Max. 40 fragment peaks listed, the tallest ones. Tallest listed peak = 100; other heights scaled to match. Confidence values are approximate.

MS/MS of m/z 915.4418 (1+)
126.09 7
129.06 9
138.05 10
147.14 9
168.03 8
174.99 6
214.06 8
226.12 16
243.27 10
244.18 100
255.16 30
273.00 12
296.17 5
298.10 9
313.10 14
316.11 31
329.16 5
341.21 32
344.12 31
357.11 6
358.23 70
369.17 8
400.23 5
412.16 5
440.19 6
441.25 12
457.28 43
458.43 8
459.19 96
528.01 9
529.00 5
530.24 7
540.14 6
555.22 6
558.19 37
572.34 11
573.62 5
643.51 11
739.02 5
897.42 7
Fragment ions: 129.06: y1-H2O; 147.14: y1; 226.12: y2-H2O; 244.18: y2; 255.16: b2-H2O; 273.00: b2; 341.21: y3-NH3; 344.12: b3; 358.23: y3; 441.25: b4-H2O; 457.28: y4; 458.43: y4 isotope; 459.19: b4; 558.19: b5; 572.34: y5; 897.42: p-H2O
Rank 1: [+42.0106]-TEADVNPK 99%
Modifications: acetylation on the N-terminus | Calculated mass: 914.4345 Da | Mass error: -0.0 ppm | From protein: NHP2-like protein 1 (SNU13, P55769) | Protein's organism: Homo sapiens | Neutral mass: 914.435 Da | Stretches of unproven order: T1-E2

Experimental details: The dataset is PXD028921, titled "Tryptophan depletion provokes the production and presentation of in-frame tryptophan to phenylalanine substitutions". Sample species: Homo sapiens. Cells treated with MG-132 (10 µM, 4 h), lysed, anti-V5 pulldown on protein G Dynabeads, short SDS-PAGE lane, in-gel trypsin digestion; nanoLC-MS/MS on an Orbitrap Fusion with 90-min gradient. Digestion of the proteins employed trypsin. Fragmentation type: HCD. The fragment scans are low resolution (about ±0.5 m/z).